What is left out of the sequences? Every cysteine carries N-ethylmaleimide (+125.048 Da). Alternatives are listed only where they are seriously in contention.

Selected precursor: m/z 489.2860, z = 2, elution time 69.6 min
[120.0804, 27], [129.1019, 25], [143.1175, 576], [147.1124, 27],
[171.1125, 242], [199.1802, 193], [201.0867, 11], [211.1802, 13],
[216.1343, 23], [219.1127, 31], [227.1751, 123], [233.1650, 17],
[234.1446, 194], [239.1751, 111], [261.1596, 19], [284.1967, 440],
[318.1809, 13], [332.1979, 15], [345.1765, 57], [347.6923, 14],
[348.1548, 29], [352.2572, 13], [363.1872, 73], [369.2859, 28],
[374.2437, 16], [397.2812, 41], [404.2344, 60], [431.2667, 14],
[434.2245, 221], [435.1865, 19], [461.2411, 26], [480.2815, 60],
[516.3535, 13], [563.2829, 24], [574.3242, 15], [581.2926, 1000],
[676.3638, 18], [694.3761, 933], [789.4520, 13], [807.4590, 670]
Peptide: GLLLFAESK [99%]
Calculated mass: 976.5593 Da
Matched intensity: 96%
Backbone bonds with an ion: 7 of 8
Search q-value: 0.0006
Precursor neutral mass: 976.557 Da
Order not fixed by the main ion series: G1-L2
Peak assignments: y5 at 581.2926 | y6 at 694.3761 | y7 at 807.4590 | a2 at 143.1175 | b3 at 284.1967 | b2 at 171.1125 | y4 at 434.2245 | y2 at 234.1446 | LL-CO internal at 199.1802 | LL internal at 227.1751 | y3 at 363.1872 | y7++ at 404.2344 | precursor-H2O++ at 480.2815 | y3-H2O at 345.1765 | b4 at 397.2812 | FA internal at 219.1127 | FAE internal at 348.1548 | a4 at 369.2859 | imm. F at 120.0804 | y1 at 147.1124 | LFAE internal at 461.2411 | y1-H2O at 129.1019 | y5-H2O at 563.2829 | y2-H2O at 216.1343 | FAES internal at 435.1865 | LF internal at 261.1596 | y6-H2O at 676.3638 | LF-CO internal at 233.1650 | LLF internal at 374.2437 | LFA internal at 332.1979 | y6++ at 347.6923 | y7-H2O at 789.4520 | AE internal at 201.0867

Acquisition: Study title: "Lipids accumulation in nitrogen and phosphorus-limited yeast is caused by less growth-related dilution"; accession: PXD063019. Species in the dataset: Yarrowia lipolytica and Rhodotorula toruloides. Recorded for this sample: strain: IFO0880; material: cells; method: label-free data-dependent acquisition, Orbitrap Fusion Lumos. Proteolysis: trypsin. These are HCD spectra.